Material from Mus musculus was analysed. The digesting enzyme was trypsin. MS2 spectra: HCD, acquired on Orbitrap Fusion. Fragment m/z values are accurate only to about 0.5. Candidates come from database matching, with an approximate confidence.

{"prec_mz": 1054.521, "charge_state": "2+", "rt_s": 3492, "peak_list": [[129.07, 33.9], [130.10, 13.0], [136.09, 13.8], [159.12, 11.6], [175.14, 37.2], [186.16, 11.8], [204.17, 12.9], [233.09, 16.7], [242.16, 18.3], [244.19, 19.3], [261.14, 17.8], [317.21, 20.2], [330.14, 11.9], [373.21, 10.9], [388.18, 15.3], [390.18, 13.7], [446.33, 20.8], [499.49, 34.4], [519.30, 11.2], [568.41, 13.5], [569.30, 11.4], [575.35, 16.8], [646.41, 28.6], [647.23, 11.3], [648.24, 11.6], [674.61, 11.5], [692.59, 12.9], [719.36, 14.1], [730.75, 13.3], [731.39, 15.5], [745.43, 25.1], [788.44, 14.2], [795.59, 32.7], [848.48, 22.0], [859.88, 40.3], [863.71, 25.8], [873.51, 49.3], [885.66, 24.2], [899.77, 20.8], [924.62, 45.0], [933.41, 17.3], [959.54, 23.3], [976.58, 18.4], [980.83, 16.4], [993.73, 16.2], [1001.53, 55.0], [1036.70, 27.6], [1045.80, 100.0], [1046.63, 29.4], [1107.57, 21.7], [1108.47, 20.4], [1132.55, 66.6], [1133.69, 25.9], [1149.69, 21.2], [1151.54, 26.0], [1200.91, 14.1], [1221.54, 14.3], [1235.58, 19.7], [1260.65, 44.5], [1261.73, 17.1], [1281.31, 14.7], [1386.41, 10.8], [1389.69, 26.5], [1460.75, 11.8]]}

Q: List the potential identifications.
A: FLEEEAEKMKQVAEEAAR
Chance of being right: 99%
Alternatives: n/a

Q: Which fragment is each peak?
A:
- y1, 175.14
- a2, 233.09
- b2, 261.14
- y3, 317.21
- b3, 390.18
- y4, 446.33
- b4, 519.30
- y5, 575.35
- y6, 646.41
- y6 isotope, 647.23
- b5, 648.24
- b6, 719.36
- y7, 745.43
- y14++, 795.59
- b7, 848.48
- y15++, 859.88
- y8, 873.51
- y16++, 924.62
- b8-NH3, 959.54
- b8, 976.58
- y9, 1001.53
- precursor-H2O++, 1045.80
- b9, 1107.57
- y10, 1132.55
- y10 isotope, 1133.69
- b10, 1235.58
- y11, 1260.65
- y11 isotope, 1261.73
- y12, 1389.69
- y13, 1460.75

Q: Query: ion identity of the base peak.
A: The identity of the m/z 1045.80 peak is precursor-H2O++: the whole peptide after loss of water.